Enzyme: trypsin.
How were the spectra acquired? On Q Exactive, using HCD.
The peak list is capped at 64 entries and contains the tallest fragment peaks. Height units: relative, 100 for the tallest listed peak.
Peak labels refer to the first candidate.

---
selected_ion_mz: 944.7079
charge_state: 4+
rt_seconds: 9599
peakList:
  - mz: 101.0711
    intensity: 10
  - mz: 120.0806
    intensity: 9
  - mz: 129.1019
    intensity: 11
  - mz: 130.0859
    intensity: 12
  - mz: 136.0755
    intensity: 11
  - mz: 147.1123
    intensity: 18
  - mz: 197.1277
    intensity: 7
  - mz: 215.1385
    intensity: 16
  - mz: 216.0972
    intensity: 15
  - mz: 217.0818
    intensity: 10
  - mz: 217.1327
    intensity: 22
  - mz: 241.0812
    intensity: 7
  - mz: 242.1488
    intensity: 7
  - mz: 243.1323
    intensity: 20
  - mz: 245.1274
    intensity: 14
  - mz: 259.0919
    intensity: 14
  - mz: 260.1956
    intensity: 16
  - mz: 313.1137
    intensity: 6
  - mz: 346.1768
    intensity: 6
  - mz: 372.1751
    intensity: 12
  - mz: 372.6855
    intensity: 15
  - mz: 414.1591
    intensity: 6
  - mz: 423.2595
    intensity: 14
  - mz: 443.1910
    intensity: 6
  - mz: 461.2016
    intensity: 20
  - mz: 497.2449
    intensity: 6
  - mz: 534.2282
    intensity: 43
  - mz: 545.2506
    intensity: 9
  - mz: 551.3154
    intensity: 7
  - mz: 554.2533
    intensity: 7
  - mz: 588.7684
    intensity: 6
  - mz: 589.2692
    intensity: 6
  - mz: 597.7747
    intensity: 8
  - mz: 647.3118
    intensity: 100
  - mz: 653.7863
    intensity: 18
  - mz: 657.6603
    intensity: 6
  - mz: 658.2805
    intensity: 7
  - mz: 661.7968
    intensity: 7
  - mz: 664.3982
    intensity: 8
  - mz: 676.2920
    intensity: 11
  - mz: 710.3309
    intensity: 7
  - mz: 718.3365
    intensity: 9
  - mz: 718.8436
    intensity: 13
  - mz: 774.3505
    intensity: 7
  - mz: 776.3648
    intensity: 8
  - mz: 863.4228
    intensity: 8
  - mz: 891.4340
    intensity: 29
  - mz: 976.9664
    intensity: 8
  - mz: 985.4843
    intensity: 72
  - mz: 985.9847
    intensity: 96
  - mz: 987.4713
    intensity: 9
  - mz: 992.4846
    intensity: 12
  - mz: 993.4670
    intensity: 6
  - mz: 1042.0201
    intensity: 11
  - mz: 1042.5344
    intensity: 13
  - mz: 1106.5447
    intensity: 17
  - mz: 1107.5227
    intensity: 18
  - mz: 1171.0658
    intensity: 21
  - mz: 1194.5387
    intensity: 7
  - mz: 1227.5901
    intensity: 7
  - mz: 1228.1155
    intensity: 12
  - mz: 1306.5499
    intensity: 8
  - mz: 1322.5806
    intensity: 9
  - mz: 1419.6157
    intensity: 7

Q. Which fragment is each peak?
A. b5 = 647.3118 | y16++ isotope = 985.9847 | y16++ = 985.4843 | b4 = 534.2282 | b7 = 891.4340 | internal PF-CO = 217.1327 | y19++ = 1171.0658 | internal LE = 243.1323 | b18++ = 1107.5227 | y1 = 147.1123 | y18++ = 1106.5447 | internal LE-CO = 215.1385 | y2 = 260.1956 | b6++ = 372.6855 | internal EE = 259.0919 | internal PF = 245.1274 | y3 = 423.2595 | b12++ isotope = 718.8436 | y1-NH3 = 130.0859 | internal LEE = 372.1751 | y17++ = 1042.0201 | immonium Y = 136.0755 | internal PFSDTQ = 676.2920 | y1-H2O = 129.1019 | internal DT = 217.0818 | immonium Q = 101.0711 | immonium F = 120.0806 | b11 = 1322.5806 | b12++ = 718.3365 | y5 = 664.3982 | internal PFYRPD = 776.3648 | b10++ = 597.7747 | y14++ = 863.4228 | y16-NH3++ = 976.9664 | b11++ = 661.7968 | y20++ = 1227.5901 | b10 = 1194.5387 | b13-NH3++ = 774.3505 | y4 = 551.3154 | internal QL = 242.1488 | internal EE-H2O = 241.0812 | b10-H2O++ isotope = 589.2692 | b10-H2O++ = 588.7684

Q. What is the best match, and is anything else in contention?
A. DRFDLPFSDTQLEELPFYRPDENSAEIQYLK (secure)

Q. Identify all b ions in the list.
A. b4, b5, b6, b7, b10, b11, b12 and b18.

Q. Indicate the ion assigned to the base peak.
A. Ion b5 is the peak at m/z 647.3118: the first 5 residues (DRFDL), charge 1+.

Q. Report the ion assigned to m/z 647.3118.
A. Peak m/z 647.3118 -> b5: the first 5 residues (DRFDL), charge 1+.

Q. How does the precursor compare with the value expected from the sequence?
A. Error in ppm: -0.8 (calculated m/z 944.7086).